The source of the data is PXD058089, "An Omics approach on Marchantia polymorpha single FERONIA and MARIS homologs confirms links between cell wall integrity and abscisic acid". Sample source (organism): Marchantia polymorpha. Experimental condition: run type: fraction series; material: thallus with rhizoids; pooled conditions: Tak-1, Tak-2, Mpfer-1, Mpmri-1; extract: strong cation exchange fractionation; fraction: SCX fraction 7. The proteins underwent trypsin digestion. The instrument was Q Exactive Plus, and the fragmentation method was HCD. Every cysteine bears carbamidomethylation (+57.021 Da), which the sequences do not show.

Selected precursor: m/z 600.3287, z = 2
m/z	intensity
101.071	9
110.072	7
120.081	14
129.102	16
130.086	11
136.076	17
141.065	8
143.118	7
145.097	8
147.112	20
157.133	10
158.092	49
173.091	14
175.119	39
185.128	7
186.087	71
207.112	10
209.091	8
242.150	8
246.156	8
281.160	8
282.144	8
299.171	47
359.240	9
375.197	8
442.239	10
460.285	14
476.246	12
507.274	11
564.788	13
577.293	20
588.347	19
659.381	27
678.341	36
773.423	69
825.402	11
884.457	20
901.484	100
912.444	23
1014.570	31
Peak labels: [(175.119, "y1 +R"), (246.156, "y2 +A"), (359.240, "y3 +L"), (460.285, "y4 +T"), (588.347, "y5 +Q"), (659.381, "y6 +A"), (773.423, "y7 +N"), (901.484, "y8 +Q"), (1014.570, "y9 +I"), (186.087, "b2 +NA"), (299.171, "b3 +I"), (884.457, "y8-NH3"), (442.239, "y8-H2O^2+"), (281.160, "b3-H2O"), (282.144, "b3-NH3"), (158.092, "a2"), (157.133, "internal AI-CO"), (185.128, "internal AI"), (242.150, "internal IQ"), (101.071, "Imm-Q")]
Best candidate: NAIQNAQTLAR
Confidence in the match: 99%
Modified residues: none
Molecular formula: C49H86N18O17
Calculated monoisotopic mass: 1198.6418 Da
Bonds covered: 9 of 10
Taxon: Marchantia polymorpha
Residues the ladder does not order: N1-A2